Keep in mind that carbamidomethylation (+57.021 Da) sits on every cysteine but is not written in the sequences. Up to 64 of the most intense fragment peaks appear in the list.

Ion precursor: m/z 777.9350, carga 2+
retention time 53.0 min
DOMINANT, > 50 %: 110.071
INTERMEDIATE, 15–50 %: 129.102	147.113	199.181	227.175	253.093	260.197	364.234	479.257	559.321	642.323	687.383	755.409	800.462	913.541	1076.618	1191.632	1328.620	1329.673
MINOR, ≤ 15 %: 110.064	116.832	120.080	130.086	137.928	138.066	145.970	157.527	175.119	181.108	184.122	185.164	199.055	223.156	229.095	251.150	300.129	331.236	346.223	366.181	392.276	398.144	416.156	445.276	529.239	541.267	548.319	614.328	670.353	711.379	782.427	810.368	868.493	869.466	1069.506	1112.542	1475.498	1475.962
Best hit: LLHDYLLQNNALK - very strong
Modified residues: none; Molecular formula: C71H115N19O20; Theoretical neutral mass: 1553.8566 Da; Intensity explained: 78%; Bonds covered: 11 of 12; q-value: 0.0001; Species: Helicobacter pylori; Neutral mass: 1553.855 Da; Order taken from the database: none
Fragment annotation:
147.113,y1 +K
260.197,y2 +L
331.236,y3 +A
445.276,y4 +N
559.321,y5 +N
687.383,y6 +Q
800.462,y7 +L
913.541,y8 +L
1076.618,y9 +Y
1191.632,y10 +D
227.175,b2 +LL
364.234,b3 +H
479.257,b4 +D
642.323,b5 +Y
755.409,b6 +L
868.493,b7 +L
129.102,y1-H2O
130.086,y1-NH3
670.353,y6-NH3
346.223,b3-H2O
199.181,a2
614.328,a5
223.156,internal LH-CO
229.095,internal NN
251.150,internal LH
253.093,internal HD
300.129,internal NNA
416.156,internal HDY
529.239,internal LHDY
110.071,H immonium
Probable co-eluting peptide: ILSEQDSAYYPLR [z=2] - y1 175.119, y4 548.319, y5 711.379, y9 1112.542, y11 1328.620

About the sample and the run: Conditions of this sample: organism: Helicobacter pylori. Protein digestion was performed with trypsin.